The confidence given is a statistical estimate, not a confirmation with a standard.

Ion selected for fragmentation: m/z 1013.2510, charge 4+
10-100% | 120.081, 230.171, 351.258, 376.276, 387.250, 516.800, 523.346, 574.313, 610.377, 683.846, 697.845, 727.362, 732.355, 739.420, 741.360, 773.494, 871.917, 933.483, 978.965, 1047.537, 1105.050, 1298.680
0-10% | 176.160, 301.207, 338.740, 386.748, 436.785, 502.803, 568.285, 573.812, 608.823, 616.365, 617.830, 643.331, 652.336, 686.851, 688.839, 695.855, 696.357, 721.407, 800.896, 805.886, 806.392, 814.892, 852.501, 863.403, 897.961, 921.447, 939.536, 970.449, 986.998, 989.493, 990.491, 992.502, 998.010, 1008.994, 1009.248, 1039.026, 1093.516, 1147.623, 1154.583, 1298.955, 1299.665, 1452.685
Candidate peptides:
#1 (+229.16)-AK(+229.16)DVC(+57.02)DSC(+57.02)SFNVDVEAPRQDSSGQSLESFK(+229.16), 99%
Calculated monoisotopic mass: 4048.9715 Da; Precursor error: +0.8 ppm; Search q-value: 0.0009; From protein: Myosin-binding protein C, fast-type (Mybpc2, Q5XKE0); Order not fixed by the main ion series: K2-D3, P17-D20, S21-Q24
Matched peaks: 376.28 [y1], 523.35 [y2], 610.38 [y3], 739.42 [y4], 852.50 [y5], 939.54 [y6], 1298.68 [y10], 897.96 [y14(2+)], 933.48 [y15(2+)], 998.01 [y16(2+)], 1047.54 [y17(2+)], 1105.05 [y18(2+)], 1154.58 [y19(2+)], 301.21 [b1], 773.49 [b3], 387.25 [b3(2+)], 436.79 [b4(2+)], 516.80 [b5(2+)], 1147.62 [b6], 574.31 [b6(2+)], 617.83 [b7(2+)], 697.85 [b8(2+)], 741.36 [b9(2+)], 814.89 [b10(2+)], 871.92 [b11(2+)], 921.45 [b12(2+)], 978.97 [b13(2+)], 721.41 [y4-18], 989.49 [y16-17(2+)], 1039.03 [y17-17(2+)], 608.82 [b7-18(2+)], 688.84 [b8-18(2+)], 732.36 [b9-18(2+)], 805.89 [b10-18(2+)], 863.40 [b11-17(2+)], 970.45 [b13-17(2+)], 1008.99 [precursor-17(4+)], 120.08 [Imm-F], 230.17 [cleaved tag], 806.39 [b10-18(2+) M+1], 1009.25 [precursor-17(4+) M+1]

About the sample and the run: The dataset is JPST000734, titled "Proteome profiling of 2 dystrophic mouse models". The biological material was derived from Mus musculus. Sample details: strain: C57BL/6 background; material: tibialis anterior muscle; health: mixed: healthy and Duchenne muscular dystrophy models; time: 80 weeks of age; multiplexed genotypes: wild type, mdx, mdx52 (3 mice each); fraction: IEF fraction 28. Enzyme used for proteolysis: trypsin. Instrument: Q Exactive, HCD.